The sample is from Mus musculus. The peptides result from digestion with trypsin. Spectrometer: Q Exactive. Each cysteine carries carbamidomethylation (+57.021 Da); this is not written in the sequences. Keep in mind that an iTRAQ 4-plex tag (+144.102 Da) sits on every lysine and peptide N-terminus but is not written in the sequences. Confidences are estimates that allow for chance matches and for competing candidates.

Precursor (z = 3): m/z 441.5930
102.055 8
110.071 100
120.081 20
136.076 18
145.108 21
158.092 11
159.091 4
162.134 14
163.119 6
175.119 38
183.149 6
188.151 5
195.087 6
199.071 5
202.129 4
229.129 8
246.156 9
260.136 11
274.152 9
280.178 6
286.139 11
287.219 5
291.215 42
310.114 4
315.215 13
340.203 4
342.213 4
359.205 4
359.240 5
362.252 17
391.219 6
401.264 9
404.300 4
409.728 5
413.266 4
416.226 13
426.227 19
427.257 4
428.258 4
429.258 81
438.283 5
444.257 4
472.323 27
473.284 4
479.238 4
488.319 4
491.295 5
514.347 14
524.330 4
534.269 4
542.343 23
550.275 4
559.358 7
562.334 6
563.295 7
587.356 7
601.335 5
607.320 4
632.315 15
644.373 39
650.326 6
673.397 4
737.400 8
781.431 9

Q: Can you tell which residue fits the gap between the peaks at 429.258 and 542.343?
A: Gap of 113.085 observed, consistent with residue mass 113.084 for leucine or isoleucine (L/I).

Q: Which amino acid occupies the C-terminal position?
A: R, arginine.

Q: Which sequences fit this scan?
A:
* GLNIHGDLLAR [0.99]

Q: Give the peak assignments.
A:
m/z 110.07: imm. H
m/z 145.11: cleaved tag
m/z 158.09: y1-NH3
m/z 175.12: y1
m/z 195.09: int(HG)
m/z 202.13: b1
m/z 229.13: y2-NH3
m/z 246.16: y2
m/z 286.14: int(GDL)
m/z 287.22: a2
m/z 310.11: int(HGD)
m/z 315.22: b2
m/z 340.20: b5^2+
m/z 342.21: y3-NH3
m/z 359.24: y3
m/z 391.22: y7^2+
m/z 401.26: a3
m/z 426.23: b7^2+
m/z 429.26: b3
m/z 472.32: y4
m/z 514.35: a4
m/z 524.33: b4-H2O
m/z 542.34: b4
m/z 587.36: y5
m/z 644.37: y6
m/z 781.43: y7

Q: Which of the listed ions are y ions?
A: y1, y2, y3, y4, y5, y6 and y7.

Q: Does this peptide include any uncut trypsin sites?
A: No missed sites.

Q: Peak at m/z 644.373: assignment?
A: You are looking at y6 at m/z 644.373, which corresponds to the last 6 residues (GDLLAR), charge 1+.

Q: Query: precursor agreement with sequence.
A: The mass error is -1.2 ppm, as the calculated m/z is 441.5935.